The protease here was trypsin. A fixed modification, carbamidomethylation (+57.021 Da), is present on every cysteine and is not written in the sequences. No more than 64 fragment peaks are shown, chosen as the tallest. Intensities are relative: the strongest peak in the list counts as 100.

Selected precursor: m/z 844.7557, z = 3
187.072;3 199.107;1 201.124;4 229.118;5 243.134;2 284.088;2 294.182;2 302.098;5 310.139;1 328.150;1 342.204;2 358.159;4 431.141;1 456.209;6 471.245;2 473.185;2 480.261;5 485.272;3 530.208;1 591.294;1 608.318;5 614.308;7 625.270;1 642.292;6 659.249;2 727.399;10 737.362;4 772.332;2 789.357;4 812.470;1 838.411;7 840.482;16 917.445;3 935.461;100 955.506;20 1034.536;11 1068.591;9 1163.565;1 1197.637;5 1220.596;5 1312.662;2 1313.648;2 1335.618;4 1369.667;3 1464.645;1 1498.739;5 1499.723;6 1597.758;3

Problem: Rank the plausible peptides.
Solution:
- KQEVELIDLEDGEVPTEQWFK [confident, 99%]

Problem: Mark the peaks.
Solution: 187.072 internal GE, 199.107 internal PT, 201.124 internal EV-CO, 229.118 internal EV, 243.134 internal EL, 284.088 internal EDG-H2O, 294.182 y_2, 302.098 internal EDG, 310.139 internal PTE-H2O, 328.150 internal PTE, 342.204 internal VEL, 358.159 internal EVE, 431.141 internal EDGE, 456.209 internal PTEQ, 471.245 internal EVEL, 473.185 internal DLED, 480.261 y_3, 485.272 b_4, 591.294 y_4-NH3, 608.318 y_4, 614.308 b_5, 642.292 internal PTEQW, 727.399 b_6, 737.362 y_5, 789.357 internal PTEQWF, 838.411 y_6, 840.482 b_7, 917.445 y_7-H2O, 935.461 y_7, 955.506 b_8, 1034.536 y_8, 1068.591 b_9, 1163.565 y_9, 1197.637 b_10, 1220.596 y_10, 1312.662 b_11, 1335.618 y_11, 1498.739 b_13

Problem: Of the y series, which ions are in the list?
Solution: y2, y3, y4, y5, y6, y7, y8, y9, y10 and y11.